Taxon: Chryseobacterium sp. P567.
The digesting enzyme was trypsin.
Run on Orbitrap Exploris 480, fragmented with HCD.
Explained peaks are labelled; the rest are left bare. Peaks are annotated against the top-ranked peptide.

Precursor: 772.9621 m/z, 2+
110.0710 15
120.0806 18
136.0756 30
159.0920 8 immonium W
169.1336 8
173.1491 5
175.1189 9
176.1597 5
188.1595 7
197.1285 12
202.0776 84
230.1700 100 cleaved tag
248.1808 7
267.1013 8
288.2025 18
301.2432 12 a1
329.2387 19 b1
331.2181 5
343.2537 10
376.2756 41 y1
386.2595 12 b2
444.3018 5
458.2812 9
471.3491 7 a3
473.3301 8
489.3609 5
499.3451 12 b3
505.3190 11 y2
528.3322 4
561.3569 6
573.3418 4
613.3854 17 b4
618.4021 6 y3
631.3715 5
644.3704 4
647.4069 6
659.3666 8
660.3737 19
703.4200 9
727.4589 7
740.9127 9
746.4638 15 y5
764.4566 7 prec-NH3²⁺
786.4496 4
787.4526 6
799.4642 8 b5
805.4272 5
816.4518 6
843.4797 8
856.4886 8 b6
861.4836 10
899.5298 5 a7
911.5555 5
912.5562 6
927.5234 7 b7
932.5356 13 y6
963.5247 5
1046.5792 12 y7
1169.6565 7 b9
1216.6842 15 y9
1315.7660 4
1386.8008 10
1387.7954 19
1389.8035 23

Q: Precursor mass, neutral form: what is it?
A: Take the m/z, subtract 1.00728, multiply what remains by 2, and you get 1543.910 Da.

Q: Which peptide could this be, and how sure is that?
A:
* [TMT6plex]-VGINWGAIEK[TMT6plex], 99%

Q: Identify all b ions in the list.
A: b1, b2, b3, b4, b5, b6, b7 and b9.

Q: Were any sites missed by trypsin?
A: No missed cleavages.

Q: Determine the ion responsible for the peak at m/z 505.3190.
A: The peak at m/z 505.3190 is assigned to y2, which represents the last 2 residues (EK), charge 1+.